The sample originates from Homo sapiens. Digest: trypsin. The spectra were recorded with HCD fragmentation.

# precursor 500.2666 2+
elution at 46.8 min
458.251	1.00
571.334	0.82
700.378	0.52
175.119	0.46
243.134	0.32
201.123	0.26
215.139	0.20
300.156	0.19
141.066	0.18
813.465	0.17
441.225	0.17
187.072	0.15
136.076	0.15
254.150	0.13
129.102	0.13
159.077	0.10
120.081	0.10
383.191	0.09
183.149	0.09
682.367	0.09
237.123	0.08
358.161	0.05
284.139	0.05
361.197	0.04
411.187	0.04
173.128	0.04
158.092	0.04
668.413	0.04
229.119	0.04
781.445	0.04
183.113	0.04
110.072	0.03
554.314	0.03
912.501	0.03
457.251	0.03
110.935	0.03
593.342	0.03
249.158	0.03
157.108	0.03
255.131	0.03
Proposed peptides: {"ADLELPWR": 0.99}
Mods: none; Monoisotopic mass: 998.5185 Da; Error: +0.1 ppm; Intensity explained: 78%; Species: Homo sapiens; Neutral mass: 998.519 Da
Fragment matches: 458.25 (y3); 571.33 (y4); 700.38 (y5); 175.12 (y1); 243.13 (int LE); 201.12 (int DL-CO); 215.14 (int LE-CO); 300.16 (b3); 813.47 (y6); 441.23 (y3-NH3); 187.07 (b2); 159.08 (a2); 682.37 (y5-H2O); 358.16 (int DLE); 284.14 (int PW); 361.20 (y2); 411.19 (b4-H2O); 158.09 (y1-NH3); 229.12 (int DL); 554.31 (y4-NH3); 157.11 (y1-H2O)